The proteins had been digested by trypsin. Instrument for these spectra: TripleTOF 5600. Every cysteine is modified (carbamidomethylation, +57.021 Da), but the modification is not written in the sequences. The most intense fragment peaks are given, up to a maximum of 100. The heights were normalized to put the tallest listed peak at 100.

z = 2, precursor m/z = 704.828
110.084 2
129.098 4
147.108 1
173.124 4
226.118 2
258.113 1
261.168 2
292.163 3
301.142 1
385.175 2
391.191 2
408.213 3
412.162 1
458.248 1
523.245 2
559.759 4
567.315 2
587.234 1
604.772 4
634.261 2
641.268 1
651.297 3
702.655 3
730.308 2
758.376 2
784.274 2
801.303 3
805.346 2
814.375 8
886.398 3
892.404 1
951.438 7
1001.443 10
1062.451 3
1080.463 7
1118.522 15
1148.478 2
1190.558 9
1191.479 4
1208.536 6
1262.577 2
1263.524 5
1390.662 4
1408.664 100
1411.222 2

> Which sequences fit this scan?
TVQEHYQDFNK
Conf.: 99%

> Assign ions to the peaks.
1001.443 (b8) | 814.375 (y6) | 1080.463 (y8) | 951.438 (y7) | 1208.536 (y9) | 604.772 (y9²⁺) | 886.398 (b7) | 1062.451 (y8-H2O) | 1148.478 (b9) | 523.245 (y4) | 391.191 (y3-NH3)

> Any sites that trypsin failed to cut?
No site was missed.

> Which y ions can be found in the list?
y4, y6, y7, y8 and y9.

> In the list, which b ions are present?
b7, b8 and b9.

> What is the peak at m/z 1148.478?
The annotation at m/z 1148.478 is b9, which stands for the first 9 residues (TVQEHYQDF), charge 1+.